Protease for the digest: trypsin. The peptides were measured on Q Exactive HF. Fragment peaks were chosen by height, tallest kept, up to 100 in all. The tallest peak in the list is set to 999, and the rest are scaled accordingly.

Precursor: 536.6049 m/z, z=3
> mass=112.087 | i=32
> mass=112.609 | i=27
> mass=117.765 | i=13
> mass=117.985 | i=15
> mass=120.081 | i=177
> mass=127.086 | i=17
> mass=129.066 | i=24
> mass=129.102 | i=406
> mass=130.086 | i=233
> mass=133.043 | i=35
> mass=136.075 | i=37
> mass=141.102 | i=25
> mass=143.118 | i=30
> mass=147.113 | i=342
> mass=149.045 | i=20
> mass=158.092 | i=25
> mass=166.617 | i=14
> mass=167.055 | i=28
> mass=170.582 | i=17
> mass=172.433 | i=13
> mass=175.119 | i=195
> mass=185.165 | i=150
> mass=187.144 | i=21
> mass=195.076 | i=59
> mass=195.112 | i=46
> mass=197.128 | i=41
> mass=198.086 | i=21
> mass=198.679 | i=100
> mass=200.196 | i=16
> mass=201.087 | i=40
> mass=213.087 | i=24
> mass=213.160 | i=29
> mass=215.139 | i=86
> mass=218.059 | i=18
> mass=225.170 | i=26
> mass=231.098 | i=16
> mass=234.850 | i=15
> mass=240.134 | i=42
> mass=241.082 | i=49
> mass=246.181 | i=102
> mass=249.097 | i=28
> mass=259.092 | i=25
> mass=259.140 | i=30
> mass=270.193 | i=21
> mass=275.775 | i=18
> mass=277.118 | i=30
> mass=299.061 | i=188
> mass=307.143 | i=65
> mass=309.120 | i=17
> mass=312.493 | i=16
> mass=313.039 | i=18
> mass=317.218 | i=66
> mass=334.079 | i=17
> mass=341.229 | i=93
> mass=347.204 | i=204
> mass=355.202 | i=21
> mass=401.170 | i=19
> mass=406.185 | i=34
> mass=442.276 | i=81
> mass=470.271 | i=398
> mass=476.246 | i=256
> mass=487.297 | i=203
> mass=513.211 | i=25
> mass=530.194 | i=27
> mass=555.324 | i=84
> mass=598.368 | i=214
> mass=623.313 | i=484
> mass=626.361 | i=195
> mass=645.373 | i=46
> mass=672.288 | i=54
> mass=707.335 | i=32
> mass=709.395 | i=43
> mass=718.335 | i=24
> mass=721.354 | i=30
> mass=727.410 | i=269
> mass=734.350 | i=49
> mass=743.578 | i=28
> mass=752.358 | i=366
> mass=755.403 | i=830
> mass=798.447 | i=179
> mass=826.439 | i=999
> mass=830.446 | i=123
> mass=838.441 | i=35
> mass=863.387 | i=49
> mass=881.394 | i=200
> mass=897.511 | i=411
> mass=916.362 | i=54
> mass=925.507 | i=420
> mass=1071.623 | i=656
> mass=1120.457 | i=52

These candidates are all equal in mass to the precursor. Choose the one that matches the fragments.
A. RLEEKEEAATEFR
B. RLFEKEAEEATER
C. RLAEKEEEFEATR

C = RLAEKEEEFEATR. Matches among the b and y ions: 3 for A, 3 for B and 11 for C.

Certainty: very high
Ion assignments: 112.087 = immonium R-NH3, 120.081 = immonium F, 127.086 = b2-NH3 2+, 158.092 = y1-NH3, 175.119 = y1, 259.140 = y2-NH3, 270.193 = b2, 341.229 = b3, 347.204 = y3, 355.202 = b6-H2O 2+, 442.276 = a4, 470.271 = b4, 476.246 = y4, 598.368 = b5, 623.313 = y5, 709.395 = b6-H2O, 727.410 = b6, 734.350 = y6-H2O, 752.358 = y6, 838.441 = b7-H2O, 863.387 = y7-H2O, 881.394 = y7